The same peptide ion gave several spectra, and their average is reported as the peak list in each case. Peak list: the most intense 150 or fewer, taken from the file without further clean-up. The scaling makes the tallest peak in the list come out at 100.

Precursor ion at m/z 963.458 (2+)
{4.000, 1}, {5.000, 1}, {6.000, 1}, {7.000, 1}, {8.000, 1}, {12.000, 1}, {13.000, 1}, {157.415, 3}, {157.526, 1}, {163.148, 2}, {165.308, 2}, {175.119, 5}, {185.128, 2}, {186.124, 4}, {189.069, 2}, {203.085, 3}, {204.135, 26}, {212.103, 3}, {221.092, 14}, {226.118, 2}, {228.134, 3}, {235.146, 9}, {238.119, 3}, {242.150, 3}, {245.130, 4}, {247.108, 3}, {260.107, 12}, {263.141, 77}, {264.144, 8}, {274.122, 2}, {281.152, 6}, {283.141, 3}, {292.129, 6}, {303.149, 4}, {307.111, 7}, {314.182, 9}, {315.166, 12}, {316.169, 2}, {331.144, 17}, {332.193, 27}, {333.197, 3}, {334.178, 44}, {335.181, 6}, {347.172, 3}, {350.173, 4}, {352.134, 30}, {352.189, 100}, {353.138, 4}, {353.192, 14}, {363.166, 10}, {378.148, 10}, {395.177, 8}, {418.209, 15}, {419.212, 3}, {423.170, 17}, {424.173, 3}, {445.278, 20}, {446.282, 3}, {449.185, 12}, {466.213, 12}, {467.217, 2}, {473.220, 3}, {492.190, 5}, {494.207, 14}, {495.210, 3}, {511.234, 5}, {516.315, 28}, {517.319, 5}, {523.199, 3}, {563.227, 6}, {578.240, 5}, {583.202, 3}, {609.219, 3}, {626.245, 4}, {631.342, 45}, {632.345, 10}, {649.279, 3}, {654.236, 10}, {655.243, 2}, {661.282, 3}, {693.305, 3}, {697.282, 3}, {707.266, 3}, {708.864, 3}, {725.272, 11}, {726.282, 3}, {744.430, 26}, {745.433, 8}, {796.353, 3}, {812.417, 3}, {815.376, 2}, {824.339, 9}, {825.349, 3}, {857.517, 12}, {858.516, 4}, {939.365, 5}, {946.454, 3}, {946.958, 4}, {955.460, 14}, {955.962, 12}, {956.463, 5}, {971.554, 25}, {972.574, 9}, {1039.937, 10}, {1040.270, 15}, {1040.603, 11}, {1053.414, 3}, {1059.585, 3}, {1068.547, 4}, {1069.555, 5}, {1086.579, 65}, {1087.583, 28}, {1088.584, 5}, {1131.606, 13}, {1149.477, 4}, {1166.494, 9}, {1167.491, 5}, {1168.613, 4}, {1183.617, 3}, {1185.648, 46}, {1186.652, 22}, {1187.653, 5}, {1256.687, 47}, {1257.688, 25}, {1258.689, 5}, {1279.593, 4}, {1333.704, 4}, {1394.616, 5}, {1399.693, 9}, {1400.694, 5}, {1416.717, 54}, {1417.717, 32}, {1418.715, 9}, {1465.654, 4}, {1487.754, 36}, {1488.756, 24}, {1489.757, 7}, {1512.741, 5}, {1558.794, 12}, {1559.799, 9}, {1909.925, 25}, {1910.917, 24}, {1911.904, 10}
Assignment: YGM(+15.99)AAC(+57.02)AVDNLIDALQGK (prob. 99%)
Modifications: oxidation on M3 and carbamidomethylation on C6 | Formula: C81H132N22O28S2 | Calculated monoisotopic mass: 1924.9023 Da | Bonds covered: 15 of 17 | Source protein: Glyoxylate/hydroxypyruvate reductase B (ghrB, P37666) | Residues: 295-312 | Organism: Escherichia coli | Stretches of unproven order: Y1-G2, G17-K18
Peaks accounted for: int(AL) 185.128 | y2-H2O 186.124 | b2-H2O 203.085 | y2 204.135 | b2 221.092 | int(NL) 228.134 | int(LQ) 242.150 | y3-H2O 314.182 | y3-NH3 315.166 | y3-NH3 M+1 316.169 | int(C(+57.02)AV) 331.144 | y3 332.193 | y3 M+1 333.197 | y4 445.278 | y4 M+1 446.282 | b5-H2O 492.190 | y5 516.315 | y5 M+1 517.319 | y6 631.342 | y6 M+1 632.345 | y13^2 708.864 | y7 744.430 | y7 M+1 745.433 | y8 857.517 | y8 M+1 858.516 | y9 971.554 | y10-NH3 1069.555 | y10 1086.579 | y10 M+1 1087.583 | y10 M+2 1088.584 | y11-NH3 1168.613 | y11 1185.648 | y11 M+1 1186.652 | y11 M+2 1187.653 | y12 1256.687 | y12 M+1 1257.688 | y12 M+2 1258.689 | y13-NH3 1399.693 | y13-NH3 M+1 1400.694 | y13 1416.717 | y13 M+1 1417.717 | y13 M+2 1418.715 | y14 1487.754 | y14 M+1 1488.756 | y14 M+2 1489.757 | y15 1558.794 | y15 M+1 1559.799

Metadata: Species sampled: Escherichia coli. Fragmented using HCD.